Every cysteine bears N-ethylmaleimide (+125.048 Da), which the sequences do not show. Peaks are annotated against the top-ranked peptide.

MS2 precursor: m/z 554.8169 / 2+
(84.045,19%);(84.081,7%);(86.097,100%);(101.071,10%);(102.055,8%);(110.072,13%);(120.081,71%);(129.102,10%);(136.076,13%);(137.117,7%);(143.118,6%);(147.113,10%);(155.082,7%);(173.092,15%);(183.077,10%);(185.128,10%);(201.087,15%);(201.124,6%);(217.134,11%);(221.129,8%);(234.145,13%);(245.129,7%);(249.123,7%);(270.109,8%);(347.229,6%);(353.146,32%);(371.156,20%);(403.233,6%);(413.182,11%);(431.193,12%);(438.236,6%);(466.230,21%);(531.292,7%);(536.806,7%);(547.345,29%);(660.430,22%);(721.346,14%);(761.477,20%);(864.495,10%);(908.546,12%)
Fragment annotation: 84.045 [E-H2O immonium], 84.081 [K-NH3 immonium], 86.097 [L/I immonium], 102.055 [a1], 120.081 [F immonium], 129.102 [y1-H2O], 147.113 [y1], 173.092 [a2], 183.077 [b2-H2O], 201.087 [b2], 201.124 [internal LS], 221.129 [internal FT-CO], 234.145 [y2], 249.123 [internal FT], 347.229 [y3], 431.193 [b4-H2O], 547.345 [y5], 660.430 [y6], 761.477 [y7], 908.546 [y8]
Candidate peptides:
- EAFTLSLLSK (prob. 0.99)
Modifications: none
Error: +1.5 ppm
Share of listed intensity explained: 64%
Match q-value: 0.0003
Source protein: Spliceosome-associated protein CWC27 homolog (Dmel\CG10907, Q9VTN7)
Residues: 395-404
Taxon: Drosophila melanogaster
Precursor neutral mass: 1107.619 Da

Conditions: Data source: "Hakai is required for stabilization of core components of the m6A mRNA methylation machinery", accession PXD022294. Taxonomy: Drosophila melanogaster. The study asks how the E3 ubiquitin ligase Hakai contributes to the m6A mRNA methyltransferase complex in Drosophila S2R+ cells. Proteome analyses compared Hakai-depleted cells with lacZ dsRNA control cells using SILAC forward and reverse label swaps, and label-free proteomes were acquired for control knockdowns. Recorded for this sample: strain: S2R+; material: cells; silac mix: Hakai knockdown (heavy) vs lacZ control knockdown (light), forward. The digesting enzyme was trypsin. Note that the data were acquired on Q Exactive Plus with HCD fragmentation.